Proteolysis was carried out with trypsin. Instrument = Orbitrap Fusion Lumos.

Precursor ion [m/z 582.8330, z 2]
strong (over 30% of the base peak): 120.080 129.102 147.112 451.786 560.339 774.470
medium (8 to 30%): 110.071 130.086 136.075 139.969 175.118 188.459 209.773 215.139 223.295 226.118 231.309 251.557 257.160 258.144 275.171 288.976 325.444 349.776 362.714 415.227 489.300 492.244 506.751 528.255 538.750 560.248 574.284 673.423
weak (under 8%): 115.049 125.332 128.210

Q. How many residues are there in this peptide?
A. A total of 10 residues.

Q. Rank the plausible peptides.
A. FDKTIATLQK 0.99

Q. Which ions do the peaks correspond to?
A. {"147.112": "y1", "275.171": "y2", "489.300": "y4", "560.339": "y5", "673.423": "y6", "774.470": "y7", "451.786": "y8(2+)", "492.244": "b4", "129.102": "y1-H2O", "130.086": "y1-NH3", "257.160": "y2-H2O", "258.144": "y2-NH3", "215.139": "internal TI", "120.080": "imm F"}

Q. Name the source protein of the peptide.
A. DNA mismatch repair protein MutS domain protein (Fjoh_2913, A5FFT2), residues 526 to 535.